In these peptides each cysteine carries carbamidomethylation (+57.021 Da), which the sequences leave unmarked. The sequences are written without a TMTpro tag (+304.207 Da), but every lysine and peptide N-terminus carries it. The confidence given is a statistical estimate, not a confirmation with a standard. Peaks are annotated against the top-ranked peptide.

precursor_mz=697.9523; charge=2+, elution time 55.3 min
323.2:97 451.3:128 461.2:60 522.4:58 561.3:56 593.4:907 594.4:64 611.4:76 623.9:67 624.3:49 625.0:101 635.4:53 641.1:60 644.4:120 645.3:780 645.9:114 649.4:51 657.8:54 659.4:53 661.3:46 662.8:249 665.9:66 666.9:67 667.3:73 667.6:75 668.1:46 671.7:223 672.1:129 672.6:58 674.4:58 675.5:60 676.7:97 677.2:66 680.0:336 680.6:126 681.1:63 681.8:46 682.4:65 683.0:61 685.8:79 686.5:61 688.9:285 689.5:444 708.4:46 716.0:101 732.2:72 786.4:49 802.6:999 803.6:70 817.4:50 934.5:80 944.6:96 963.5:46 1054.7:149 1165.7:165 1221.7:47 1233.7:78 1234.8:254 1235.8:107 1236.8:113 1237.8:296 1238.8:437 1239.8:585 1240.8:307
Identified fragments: 451.3 [y1], 461.2 [b1], 522.4 [y2], 593.4 [y3], 594.4 [y3 iso1], 659.4 [a3], 688.9 [parent-H2O 2+], 708.4 [y4], 802.6 [b4], 934.5 [y6], 944.6 [b6]
Likeliest peptide: RLIDAAK (0.90)
Mods: only the fixed ones
Formula: C50[13C]14H113N13[15N]4O16
Monoisotopic mass: 1393.8902 Da
Error: -0.1 ppm
Matched intensity: 28%
Backbone bonds with an ion: 5 of 6
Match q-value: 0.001
Order not shown by the fragments: none

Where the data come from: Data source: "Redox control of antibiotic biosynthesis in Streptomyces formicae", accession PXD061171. The sample was taken from Streptomyces formicae. Recorded for this sample: material: whole-cell biomass; medium: SFM agar; time: 5 days growth. The proteins had been digested by trypsin. The measurements used Orbitrap Eclipse as the mass spectrometer and CID for fragmentation. MS2 resolution: low (0.5 m/z tolerance).